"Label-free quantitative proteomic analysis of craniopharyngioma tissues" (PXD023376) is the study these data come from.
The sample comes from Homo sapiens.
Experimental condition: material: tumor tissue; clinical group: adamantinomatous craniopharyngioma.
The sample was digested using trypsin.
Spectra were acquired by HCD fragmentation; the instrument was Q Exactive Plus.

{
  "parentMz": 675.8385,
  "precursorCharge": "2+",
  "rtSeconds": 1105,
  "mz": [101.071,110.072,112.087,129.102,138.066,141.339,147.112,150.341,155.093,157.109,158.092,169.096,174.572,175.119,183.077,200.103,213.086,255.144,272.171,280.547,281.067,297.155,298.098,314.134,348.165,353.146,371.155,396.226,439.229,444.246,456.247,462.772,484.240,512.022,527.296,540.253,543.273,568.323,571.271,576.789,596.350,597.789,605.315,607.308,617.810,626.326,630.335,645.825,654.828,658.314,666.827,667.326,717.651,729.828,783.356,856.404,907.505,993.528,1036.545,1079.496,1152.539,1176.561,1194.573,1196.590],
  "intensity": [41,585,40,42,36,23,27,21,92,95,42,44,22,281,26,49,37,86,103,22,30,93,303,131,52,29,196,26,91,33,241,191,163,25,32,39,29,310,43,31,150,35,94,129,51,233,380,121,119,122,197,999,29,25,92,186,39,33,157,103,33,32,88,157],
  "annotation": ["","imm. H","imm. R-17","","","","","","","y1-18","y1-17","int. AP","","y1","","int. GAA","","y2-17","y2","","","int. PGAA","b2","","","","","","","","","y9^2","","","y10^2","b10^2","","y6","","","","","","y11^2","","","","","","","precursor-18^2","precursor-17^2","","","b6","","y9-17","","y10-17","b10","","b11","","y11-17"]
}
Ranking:
- HC(+57.02)ESLRPGAAPR: 99%
Formula: C55H91N21O17S; Calculated monoisotopic mass: 1349.6623 Da; Error: +0.1 ppm; Protein: Cytochrome P450 1B1 (CYP1B1, Q16678); Protein's organism: Homo sapiens; Measured neutral mass: 1349.662 Da